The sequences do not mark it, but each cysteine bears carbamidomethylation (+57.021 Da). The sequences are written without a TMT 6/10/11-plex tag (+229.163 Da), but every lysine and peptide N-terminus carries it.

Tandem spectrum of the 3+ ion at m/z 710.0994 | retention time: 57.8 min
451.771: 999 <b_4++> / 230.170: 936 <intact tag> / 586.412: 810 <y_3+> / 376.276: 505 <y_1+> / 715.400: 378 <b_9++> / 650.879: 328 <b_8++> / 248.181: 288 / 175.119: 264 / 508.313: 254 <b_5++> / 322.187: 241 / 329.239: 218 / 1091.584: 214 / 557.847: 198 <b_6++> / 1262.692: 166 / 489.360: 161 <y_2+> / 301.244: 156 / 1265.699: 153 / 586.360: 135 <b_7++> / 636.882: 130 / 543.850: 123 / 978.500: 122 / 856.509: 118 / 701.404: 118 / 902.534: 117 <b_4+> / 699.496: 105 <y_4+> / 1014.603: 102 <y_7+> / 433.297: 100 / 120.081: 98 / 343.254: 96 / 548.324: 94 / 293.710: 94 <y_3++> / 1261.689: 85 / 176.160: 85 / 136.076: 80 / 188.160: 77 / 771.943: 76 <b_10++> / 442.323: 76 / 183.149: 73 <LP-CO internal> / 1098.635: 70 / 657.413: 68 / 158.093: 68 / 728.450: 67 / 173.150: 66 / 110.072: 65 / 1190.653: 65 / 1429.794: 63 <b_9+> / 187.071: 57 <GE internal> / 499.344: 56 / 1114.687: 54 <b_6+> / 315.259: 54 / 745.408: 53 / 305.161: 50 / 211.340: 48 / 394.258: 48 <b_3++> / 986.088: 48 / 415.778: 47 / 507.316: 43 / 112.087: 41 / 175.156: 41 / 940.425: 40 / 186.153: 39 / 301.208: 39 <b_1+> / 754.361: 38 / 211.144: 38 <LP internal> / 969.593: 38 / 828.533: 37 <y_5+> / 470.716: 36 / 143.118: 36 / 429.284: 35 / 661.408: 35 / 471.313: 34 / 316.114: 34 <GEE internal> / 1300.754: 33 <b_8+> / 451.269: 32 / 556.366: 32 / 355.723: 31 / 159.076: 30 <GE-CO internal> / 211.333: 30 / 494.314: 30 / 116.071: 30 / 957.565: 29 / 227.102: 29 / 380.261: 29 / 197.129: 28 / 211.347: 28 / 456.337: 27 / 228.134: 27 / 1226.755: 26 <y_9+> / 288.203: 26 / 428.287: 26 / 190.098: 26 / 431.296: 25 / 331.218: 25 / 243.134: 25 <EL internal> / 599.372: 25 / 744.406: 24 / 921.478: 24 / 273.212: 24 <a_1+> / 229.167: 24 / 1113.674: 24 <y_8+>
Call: AKEDLVGEELPLK [high, 99%]
Formula: C88[13C]12H169N18[15N]3O28 | Error: +0.2 ppm | Share of listed intensity explained: 54% | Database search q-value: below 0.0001 | Organism: Synechococcus sp.
Another precursor seems to contribute: VLGGTAQLEFR, charge 2, m/z 710.41; its peaks: y_1+ 175.119, y_2+ 322.187, b_2+ 442.323, b_3+ 499.344, b_4+ 556.366, b_5+ 657.413, b_6+ 728.450, b_7+ 856.509, y_8+ 921.478, b_8+ 969.593, y_9+ 978.500, y_10+ 1091.584, b_9+ 1098.635

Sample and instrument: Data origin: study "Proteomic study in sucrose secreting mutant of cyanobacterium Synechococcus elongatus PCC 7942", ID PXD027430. Derived from Synechococcus elongatus PCC 7942 = FACHB-805. The sample: strain: PCC 7942. Digestion was done with trypsin. Acquired on Q Exactive HF.